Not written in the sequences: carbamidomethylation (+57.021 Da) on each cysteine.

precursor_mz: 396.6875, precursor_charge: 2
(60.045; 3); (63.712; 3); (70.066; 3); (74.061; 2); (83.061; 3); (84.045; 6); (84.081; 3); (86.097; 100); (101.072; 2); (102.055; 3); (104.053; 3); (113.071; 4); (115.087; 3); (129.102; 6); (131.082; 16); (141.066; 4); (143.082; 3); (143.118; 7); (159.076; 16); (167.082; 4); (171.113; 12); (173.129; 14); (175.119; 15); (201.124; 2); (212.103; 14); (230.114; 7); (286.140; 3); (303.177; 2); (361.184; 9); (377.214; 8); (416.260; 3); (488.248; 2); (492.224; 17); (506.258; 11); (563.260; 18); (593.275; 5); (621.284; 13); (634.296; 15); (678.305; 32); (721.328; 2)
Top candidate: ASAAMADR, high
Mods: none
Theoretical neutral mass: 791.3596 Da
Matched intensity: 35%
Cleavages seen: 6 of 7
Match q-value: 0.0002
Neutral mass: 791.360 Da
Order not shown by the fragments: A6-D7
Identified fragments:
(60.045; 3) [S immonium]; (63.712; 3) [unassigned]; (70.066; 3) [unassigned]; (74.061; 2) [unassigned]; (83.061; 3) [unassigned]; (84.045; 6) [unassigned]; (84.081; 3) [unassigned]; (86.097; 100) [unassigned]; (101.072; 2) [unassigned]; (102.055; 3) [unassigned]; (104.053; 3) [M immonium]; (113.071; 4) [unassigned]; (115.087; 3) [unassigned]; (129.102; 6) [unassigned]; (131.082; 16) [a2]; (141.066; 4) [b2-H2O]; (143.082; 3) [unassigned]; (143.118; 7) [unassigned]; (159.076; 16) [b2]; (167.082; 4) [unassigned]; (171.113; 12) [unassigned]; (173.129; 14) [unassigned]; (175.119; 15) [y1]; (201.124; 2) [unassigned]; (212.103; 14) [b3-H2O]; (230.114; 7) [b3]; (286.140; 3) [unassigned]; (303.177; 2) [unassigned]; (361.184; 9) [y3]; (377.214; 8) [unassigned]; (416.260; 3) [unassigned]; (488.248; 2) [unassigned]; (492.224; 17) [y4]; (506.258; 11) [unassigned]; (563.260; 18) [y5]; (593.275; 5) [unassigned]; (621.284; 13) [unassigned]; (634.296; 15) [y6]; (678.305; 32) [unassigned]; (721.328; 2) [y7]

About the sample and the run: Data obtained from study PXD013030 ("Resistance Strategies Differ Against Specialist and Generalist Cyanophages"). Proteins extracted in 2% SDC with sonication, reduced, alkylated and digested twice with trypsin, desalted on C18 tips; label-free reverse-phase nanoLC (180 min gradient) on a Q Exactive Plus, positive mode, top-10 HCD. Sample details: organism: Synechococcus; treatment: cyanophage infection. Protease for the digest: trypsin. Fragmentation used: HCD.